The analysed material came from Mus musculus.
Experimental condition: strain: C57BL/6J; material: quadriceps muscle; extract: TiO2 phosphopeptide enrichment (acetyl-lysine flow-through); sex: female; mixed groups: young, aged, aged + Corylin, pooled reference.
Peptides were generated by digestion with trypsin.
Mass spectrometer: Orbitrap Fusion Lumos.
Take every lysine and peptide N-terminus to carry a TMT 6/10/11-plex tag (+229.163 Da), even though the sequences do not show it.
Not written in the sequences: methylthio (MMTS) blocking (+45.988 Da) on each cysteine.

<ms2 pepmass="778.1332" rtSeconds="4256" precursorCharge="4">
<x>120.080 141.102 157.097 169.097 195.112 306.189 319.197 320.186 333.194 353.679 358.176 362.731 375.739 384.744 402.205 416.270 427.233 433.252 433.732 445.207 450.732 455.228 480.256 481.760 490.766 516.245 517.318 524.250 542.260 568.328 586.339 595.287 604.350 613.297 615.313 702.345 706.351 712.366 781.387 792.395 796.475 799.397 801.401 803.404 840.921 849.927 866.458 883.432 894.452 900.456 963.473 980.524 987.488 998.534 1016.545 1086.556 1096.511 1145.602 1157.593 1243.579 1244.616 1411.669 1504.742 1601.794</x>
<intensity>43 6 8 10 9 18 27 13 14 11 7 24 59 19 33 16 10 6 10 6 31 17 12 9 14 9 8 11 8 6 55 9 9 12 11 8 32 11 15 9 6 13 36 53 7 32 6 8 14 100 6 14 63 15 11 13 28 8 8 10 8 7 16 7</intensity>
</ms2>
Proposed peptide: SVTS[+79.9663]PISDFPAPPPYSAVSPPPEAFSR
Conf.: 98%
Other possibilities: n/a
PTMs: phosphorylation on S4
Molecular formula: C137[13C]4H211N31[15N]O45P
Theoretical neutral mass: 3108.5048 Da
Precursor mass error: -0.4 ppm
Share of listed intensity explained: 70%
Bond coverage: 16 of 26
Protein: Synaptopodin-2 (Synpo2, Q91YE8)
Protein positions: 600-626
Neutral mass: 3108.504 Da
Matched peaks: 120.080 is immonium F; 141.102 is internal PA-CO; 169.097 is internal PA; 195.112 is internal PP; 353.679 is y6++; 358.176 is internal PPY; 402.205 is y7++; 416.270 is b2; 445.207 is internal PPYS; 450.732 is y8++; 455.228 is internal PPPY; 480.256 is y4; 516.245 is internal PPYSA; 517.318 is b3; 542.260 is internal PPPYS; 586.339 is b4-H3PO4; 613.297 is internal PPPYSA; 615.313 is internal PPYSAV; 706.351 is y6; 792.395 is y15-H2O++; 796.475 is b6-H3PO4; 801.401 is y15++; 803.404 is y7; 840.921 is y16-H2O++; 849.927 is y16++; 866.458 is a6; 883.432 is y8-NH3; 894.452 is b6; 900.456 is y8; 963.473 is b7-H2O; 987.488 is y9; 998.534 is b8-H3PO4; 1086.556 is y10; 1096.511 is b8; 1145.602 is b9-H3PO4; 1157.593 is y11; 1243.579 is b9; 1244.616 is y12; 1411.669 is b11; 1504.742 is y14; 1601.794 is y15